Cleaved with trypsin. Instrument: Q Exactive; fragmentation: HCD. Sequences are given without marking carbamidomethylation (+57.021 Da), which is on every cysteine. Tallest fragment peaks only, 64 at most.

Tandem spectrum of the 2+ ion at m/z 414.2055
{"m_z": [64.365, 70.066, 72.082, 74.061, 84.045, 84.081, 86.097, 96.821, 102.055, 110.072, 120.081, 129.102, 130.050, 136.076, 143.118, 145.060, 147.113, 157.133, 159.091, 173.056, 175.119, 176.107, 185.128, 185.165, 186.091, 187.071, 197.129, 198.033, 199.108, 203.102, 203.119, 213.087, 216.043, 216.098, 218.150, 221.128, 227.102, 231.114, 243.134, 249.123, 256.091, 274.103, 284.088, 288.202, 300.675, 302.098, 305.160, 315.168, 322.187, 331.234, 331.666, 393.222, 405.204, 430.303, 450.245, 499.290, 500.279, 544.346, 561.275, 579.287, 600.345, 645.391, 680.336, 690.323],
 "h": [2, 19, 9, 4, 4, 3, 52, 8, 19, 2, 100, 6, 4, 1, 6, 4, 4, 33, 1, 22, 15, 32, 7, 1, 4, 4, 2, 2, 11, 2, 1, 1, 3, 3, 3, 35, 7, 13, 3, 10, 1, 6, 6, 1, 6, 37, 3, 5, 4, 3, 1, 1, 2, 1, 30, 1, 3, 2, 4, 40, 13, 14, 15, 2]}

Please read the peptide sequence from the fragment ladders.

The precursor ion at m/z 414.2055 carries charge 2+, so its neutral mass is 826.396 Da.

The y-ion series, read from the C-terminus, with a start of 19.018 (water plus a proton):
y1 175.119: +156.101 = R
y2 322.187: +147.068 = F
y3 393.222: +71.035 = A
y4 450.245: +57.023 = G
y5 579.287: +129.042 = E
y6 680.336: +101.049 = T
Subtract the last y ion from the whole peptide (MH+): 147.07 = F

FTEGAFR, calculated mass 826.397 Da, is the peptide that was matched.

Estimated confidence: secure
Interpreted peaks: 120.081 imm(F) | 579.287 y5+ | 221.128 a2+ | 450.245 y4+ | 102.055 imm(E) | 175.119 y1+ | 680.336 y6+ | 231.114 b2-H2O+ | 249.123 b2+ | 561.275 y5-H2O+ | 74.061 imm(T) | 84.045 imm(E-H2O) | 322.187 y2+ | 187.071 internal EG | 305.160 y2-NH3+ | 405.204 precursor-H2O++ | 393.222 y3+ | 331.666 y6-H2O++